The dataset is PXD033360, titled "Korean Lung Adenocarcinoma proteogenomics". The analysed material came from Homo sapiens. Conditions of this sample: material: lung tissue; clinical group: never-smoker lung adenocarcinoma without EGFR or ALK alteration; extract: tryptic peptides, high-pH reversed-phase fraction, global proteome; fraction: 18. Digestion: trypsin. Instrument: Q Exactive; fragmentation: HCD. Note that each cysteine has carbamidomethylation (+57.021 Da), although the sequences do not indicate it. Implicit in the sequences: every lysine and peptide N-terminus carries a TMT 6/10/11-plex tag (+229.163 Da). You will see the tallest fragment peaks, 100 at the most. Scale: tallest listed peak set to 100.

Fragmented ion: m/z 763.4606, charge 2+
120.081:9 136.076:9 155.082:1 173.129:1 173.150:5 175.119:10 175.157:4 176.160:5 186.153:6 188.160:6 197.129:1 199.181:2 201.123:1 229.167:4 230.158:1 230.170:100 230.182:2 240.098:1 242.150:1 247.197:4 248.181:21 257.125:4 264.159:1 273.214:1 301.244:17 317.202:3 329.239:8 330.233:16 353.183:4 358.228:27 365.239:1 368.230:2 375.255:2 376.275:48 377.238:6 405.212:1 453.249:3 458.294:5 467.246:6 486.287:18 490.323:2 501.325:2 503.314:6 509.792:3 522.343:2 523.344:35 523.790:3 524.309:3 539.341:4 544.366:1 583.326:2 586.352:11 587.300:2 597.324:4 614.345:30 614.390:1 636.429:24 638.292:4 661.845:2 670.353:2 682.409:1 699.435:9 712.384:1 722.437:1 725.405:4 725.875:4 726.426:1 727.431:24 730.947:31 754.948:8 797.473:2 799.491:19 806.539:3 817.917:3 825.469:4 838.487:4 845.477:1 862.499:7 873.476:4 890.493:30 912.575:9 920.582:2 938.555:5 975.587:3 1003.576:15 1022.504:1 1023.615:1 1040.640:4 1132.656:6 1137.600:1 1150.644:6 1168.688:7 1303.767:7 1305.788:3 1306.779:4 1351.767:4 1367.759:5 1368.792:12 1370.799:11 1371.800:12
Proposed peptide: QQQLYIFK (near certain, 99%)
Molecular formula: C67[13C]8H118N14[15N]2O17
Theoretical neutral mass: 1524.9070 Da
Precursor error: -0.2 ppm
Matched intensity: 61%
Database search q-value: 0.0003
Protein match: Matrix metalloproteinase-28 (MMP28, Q9H239)
Position in protein: 336-343
Species: Homo sapiens
Fragment assignments: 376.275 y1, 523.344 y2, 636.429 y3, 799.491 y4, 912.575 y5, 1040.640 y6, 1168.688 y7, 358.228 b1, 486.287 b2, 614.345 b3, 727.431 b4, 890.493 b5, 1003.576 b6, 1150.644 b7, 1023.615 y6-NH3, 597.324 b3-NH3, 330.233 a1, 458.294 a2, 586.352 a3, 699.435 a4, 862.499 a5, 975.587 a6, 754.948 parent-NH3²⁺, 242.150 int. QL, 257.125 int. QQ, 405.212 int. QLY, 120.081 imm F, 136.076 imm Y, 230.170 cleaved tag